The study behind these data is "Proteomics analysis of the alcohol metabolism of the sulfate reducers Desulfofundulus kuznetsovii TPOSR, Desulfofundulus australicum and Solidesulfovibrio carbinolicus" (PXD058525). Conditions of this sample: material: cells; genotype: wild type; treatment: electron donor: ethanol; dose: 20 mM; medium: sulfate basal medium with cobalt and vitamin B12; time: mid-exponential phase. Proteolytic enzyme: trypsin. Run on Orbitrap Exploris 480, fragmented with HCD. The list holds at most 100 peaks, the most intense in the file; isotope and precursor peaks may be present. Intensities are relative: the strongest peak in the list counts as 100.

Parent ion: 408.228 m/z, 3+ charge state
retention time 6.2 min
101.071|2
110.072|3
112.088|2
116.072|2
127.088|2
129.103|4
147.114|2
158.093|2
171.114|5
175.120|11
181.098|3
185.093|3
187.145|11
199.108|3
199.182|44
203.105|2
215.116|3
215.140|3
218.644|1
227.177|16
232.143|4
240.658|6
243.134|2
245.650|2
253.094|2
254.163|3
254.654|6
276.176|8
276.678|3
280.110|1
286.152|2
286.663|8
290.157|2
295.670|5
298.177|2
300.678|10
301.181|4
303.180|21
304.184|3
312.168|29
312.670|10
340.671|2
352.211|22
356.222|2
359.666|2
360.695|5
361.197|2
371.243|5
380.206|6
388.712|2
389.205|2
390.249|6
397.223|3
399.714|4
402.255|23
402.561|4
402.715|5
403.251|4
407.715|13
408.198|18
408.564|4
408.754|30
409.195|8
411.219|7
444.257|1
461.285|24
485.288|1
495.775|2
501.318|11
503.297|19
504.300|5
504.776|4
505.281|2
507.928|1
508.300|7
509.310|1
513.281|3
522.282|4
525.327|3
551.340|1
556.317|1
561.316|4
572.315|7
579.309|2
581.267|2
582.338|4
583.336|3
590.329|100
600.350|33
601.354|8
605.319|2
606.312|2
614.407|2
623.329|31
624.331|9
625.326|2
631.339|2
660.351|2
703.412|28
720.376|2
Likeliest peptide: TLRHDPTVAGR - very strong
Mods: none | Monoisotopic mass: 1221.6578 Da | Explained intensity: 38% | Bonds covered: 10 of 10 | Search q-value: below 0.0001 | Precursor neutral mass: 1221.662 Da | Order not shown by the fragments: none
Assignments:
| m/z | ion |
|---|---|
| 110.07 | imm H |
| 112.09 | imm R-NH3 |
| 158.09 | y_1-NH3 |
| 175.12 | y_1 |
| 187.15 | a_2 |
| 215.12 | y_2-NH3 |
| 215.14 | b_2 |
| 232.14 | y_2 |
| 245.65 | b_4-H2O^2 |
| 254.65 | b_4^2 |
| 286.15 | y_3-NH3 |
| 298.18 | internal PTV |
| 300.68 | y_6^2 |
| 301.18 | y_6^2 isotope |
| 303.18 | y_3 |
| 304.18 | y_3 isotope |
| 312.17 | b_5^2 |
| 312.67 | b_5^2 isotope |
| 360.70 | b_6^2 |
| 361.20 | b_6^2 isotope |
| 371.24 | b_3 |
| 409.20 | internal RHD |
| 411.22 | b_7^2 |
| 485.29 | y_5-H2O |
| 503.30 | y_5 |
| 504.30 | y_5 isotope |
| 504.78 | y_9^2 |
| 505.28 | y_9^2 isotope |
| 508.30 | b_4 |
| 522.28 | internal LRHD |
| 561.32 | y_10^2 |
| 582.34 | y_6-H2O |
| 600.35 | y_6 |
| 601.35 | y_6 isotope |
| 605.32 | b_5-H2O |
| 623.33 | b_5 |
| 624.33 | b_5 isotope |
| 720.38 | b_6 |